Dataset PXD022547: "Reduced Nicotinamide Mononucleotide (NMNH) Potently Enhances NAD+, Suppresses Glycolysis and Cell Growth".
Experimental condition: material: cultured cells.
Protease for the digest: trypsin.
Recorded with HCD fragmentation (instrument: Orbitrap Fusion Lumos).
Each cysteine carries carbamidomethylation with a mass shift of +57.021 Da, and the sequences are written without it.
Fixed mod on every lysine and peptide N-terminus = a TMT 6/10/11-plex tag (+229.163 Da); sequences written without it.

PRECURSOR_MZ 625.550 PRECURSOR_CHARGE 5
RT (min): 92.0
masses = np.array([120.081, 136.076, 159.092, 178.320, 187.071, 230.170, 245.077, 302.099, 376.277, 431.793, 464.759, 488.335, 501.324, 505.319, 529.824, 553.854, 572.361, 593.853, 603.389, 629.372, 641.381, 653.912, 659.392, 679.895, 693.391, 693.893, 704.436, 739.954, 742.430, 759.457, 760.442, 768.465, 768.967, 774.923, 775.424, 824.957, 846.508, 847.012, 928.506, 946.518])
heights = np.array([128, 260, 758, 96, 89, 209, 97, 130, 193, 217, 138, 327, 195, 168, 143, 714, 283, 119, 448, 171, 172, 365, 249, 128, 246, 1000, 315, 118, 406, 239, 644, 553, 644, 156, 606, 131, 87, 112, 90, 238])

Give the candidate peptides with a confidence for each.
LSAASTWLEDEGVGATTVMLKEK
ID confidence: very strong
Also possible: none found

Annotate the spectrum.
immonium W 159.092 | int. EG 187.071 | tag ion 230.170 | int. ED 245.077 | int. DEG 302.099 | y1 376.277 | y3 2+ 431.793 | y4 2+ 488.335 | b3 501.324 | y2 505.319 | y5 2+ 553.854 | b4 572.361 | y6 2+ 603.389 | b5-H2O 641.381 | y7 2+ 653.912 | b5 659.392 | y8 2+ 704.436 | y9 2+ 739.954 | b6-H2O 742.430 | y10-H2O 2+ 759.457 | b6 760.442 | y10 2+ 768.465 | y10 2+ M+1 768.967 | y12 2+ 846.508 | y12 2+ M+1 847.012 | b7-H2O 928.506 | b7 946.518

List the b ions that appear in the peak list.
b3, b4, b5, b6 and b7.

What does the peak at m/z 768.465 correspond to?
m/z: 768.465 | Ion: y10 2+ | Description: the last 10 residues (GATTVMLKEK), charge 2+